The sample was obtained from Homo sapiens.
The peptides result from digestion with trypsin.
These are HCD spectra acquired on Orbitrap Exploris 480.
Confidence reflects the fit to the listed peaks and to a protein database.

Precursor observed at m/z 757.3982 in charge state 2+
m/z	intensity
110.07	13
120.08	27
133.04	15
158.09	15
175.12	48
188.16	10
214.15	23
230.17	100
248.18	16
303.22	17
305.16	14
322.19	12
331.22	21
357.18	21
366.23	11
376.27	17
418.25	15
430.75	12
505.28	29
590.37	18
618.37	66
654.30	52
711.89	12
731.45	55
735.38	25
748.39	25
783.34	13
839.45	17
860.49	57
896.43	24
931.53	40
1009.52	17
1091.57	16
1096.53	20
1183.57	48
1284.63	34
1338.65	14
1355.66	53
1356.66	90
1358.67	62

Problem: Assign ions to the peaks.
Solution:
- 230.17: whole tag
- 618.37: b4
- 860.49: b6
- 731.45: b5
- 654.30: y5
- 1183.57: y10
- 175.12: y1
- 931.53: b7
- 505.28: b3
- 120.08: F immonium
- 748.39: prec-H2O^2
- 896.43: y7
- 331.22: b1
- 1096.53: y9
- 590.37: a4
- 303.22: a1
- 1009.52: y8
- 158.09: y1-NH3
- 133.04: C(cam) immonium
- 418.25: b2
- 305.16: y2-NH3
- 783.34: y6
- 322.19: y2

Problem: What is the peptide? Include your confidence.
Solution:
* [+229.1629]-TSSLLEAC[+57.0215]TFR (confidence 99%)

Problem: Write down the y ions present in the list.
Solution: y1, y2, y5, y6, y7, y8, y9 and y10.

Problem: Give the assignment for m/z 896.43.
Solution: Assignment for m/z 896.43: y7, i.e. the last 7 residues (LEACTFR), charge 1+.